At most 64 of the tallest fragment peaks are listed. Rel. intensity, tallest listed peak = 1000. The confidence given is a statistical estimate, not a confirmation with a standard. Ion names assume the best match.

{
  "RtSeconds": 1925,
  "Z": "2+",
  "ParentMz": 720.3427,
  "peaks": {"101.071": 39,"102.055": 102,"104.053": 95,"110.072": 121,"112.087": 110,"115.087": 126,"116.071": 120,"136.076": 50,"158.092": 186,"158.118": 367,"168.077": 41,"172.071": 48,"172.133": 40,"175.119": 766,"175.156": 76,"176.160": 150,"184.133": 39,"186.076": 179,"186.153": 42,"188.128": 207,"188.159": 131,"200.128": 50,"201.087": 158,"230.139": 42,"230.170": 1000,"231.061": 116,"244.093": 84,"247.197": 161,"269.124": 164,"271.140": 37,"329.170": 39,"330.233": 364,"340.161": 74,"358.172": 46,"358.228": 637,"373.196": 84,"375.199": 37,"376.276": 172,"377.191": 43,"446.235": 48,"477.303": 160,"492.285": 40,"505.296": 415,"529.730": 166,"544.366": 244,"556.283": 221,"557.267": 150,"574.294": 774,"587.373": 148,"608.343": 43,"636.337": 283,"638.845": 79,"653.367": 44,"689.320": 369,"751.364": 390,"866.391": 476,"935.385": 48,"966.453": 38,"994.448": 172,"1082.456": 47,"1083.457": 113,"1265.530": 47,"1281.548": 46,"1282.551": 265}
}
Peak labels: y1 +R at 175.119; y3 +AE at 375.199; y4 +A at 446.235; y5 +Q at 574.294; y6 +D at 689.320; y8 +MD at 935.385; y9 +F at 1082.456; b1 +[TMT6plex]-Q at 358.228; b2 +F at 505.296; b3 +M at 636.337; b4 +D at 751.364; b5 +D at 866.391; b6 +Q at 994.448; y1-17 at 158.092; y3-17 at 358.172; y5-18 at 556.283; y5-17 at 557.267; a1 at 330.233; a2 at 477.303; a3 at 608.343; a6 at 966.453; AE internal at 201.087; DD internal at 231.061; DQ internal at 244.093; QAA internal at 271.140; Q immonium at 101.071; E immonium at 102.055; M immonium at 104.053; R-17 immonium at 112.087; intact tag at 230.170
Match: [TMT6plex]-QFMDDQAAER - near certain, 99%
Mods: a TMT 6/10/11-plex tag on the N-terminus
Molecular formula: C57[13C]4H95N16[15N]O21S
Precursor mass error: -0.4 ppm
Share of listed intensity explained: 66%
Backbone bonds with an ion: 8 of 9
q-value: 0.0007
Species: Mus musculus
Measured neutral mass: 1438.671 Da
Residues whose order the peaks leave open: A8-E9

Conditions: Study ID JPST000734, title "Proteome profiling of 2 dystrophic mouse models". Species sampled: Mus musculus. Sample details: strain: C57BL/6 background; material: tibialis anterior muscle; health: mixed: healthy and Duchenne muscular dystrophy models; time: 16 weeks of age; multiplexed genotypes: wild type, mdx, mdx52 (3 mice each); fraction: IEF fraction 16. The peptides come from proteins digested with trypsin. For these measurements the instrument was Q Exactive and fragmentation was done by HCD.